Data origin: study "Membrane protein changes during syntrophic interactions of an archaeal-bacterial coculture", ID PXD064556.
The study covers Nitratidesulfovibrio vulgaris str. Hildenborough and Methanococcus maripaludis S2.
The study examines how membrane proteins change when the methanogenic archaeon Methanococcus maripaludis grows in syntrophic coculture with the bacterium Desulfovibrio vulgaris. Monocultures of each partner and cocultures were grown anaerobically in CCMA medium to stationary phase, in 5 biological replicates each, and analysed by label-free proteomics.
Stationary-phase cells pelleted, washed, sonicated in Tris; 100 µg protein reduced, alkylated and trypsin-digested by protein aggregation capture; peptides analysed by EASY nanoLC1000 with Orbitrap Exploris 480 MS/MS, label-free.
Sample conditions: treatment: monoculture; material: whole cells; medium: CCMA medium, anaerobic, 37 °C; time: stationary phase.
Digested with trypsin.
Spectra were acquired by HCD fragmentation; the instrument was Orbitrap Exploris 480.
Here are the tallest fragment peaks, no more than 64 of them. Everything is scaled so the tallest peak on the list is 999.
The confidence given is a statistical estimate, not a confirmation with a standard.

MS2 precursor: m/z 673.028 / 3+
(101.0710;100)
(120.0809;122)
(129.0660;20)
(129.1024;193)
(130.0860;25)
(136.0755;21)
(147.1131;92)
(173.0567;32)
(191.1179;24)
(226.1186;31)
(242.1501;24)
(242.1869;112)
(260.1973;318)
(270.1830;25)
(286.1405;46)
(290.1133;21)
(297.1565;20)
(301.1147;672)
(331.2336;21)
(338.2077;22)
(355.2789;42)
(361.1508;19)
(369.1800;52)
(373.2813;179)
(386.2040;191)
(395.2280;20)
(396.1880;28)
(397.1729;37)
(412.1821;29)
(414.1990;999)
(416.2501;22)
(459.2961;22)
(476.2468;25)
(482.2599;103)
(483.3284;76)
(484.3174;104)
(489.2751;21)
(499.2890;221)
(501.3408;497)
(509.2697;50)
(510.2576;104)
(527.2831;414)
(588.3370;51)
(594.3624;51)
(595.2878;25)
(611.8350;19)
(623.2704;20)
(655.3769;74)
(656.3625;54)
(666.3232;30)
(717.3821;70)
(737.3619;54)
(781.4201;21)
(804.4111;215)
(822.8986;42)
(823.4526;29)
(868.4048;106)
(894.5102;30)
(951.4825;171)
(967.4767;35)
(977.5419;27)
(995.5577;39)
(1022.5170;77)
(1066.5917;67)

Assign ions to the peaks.
- imm. Q, 101.0710
- imm. F, 120.0809
- y(1)-H2O, 129.1024
- y(1)-NH3, 130.0860
- y(1), 147.1131
- b(2), 242.1869
- y(2), 260.1973
- int PQA, 297.1565
- y(3), 331.2336
- int PQAD, 412.1821
- y(4), 459.2961
- y(8)²⁺, 476.2468
- b(10)-H2O²⁺, 489.2751
- y(5), 588.3370
- y(6), 717.3821
- y(7), 804.4111
- y(16)-H2O²⁺, 822.8986
- b(9), 894.5102
- y(8), 951.4825
- b(10)-H2O, 977.5419
- b(10), 995.5577
- y(9), 1022.5170
- b(11), 1066.5917

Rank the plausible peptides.
LKIPQADGATAFSEEQALK 99%
Probable co-eluting peptide: GYSAVMAAGDTFR, 2+, precursor 673.32. Ions: y(5) 595.2878, y(6) 666.3232, y(7) 737.3619, y(8) 868.4048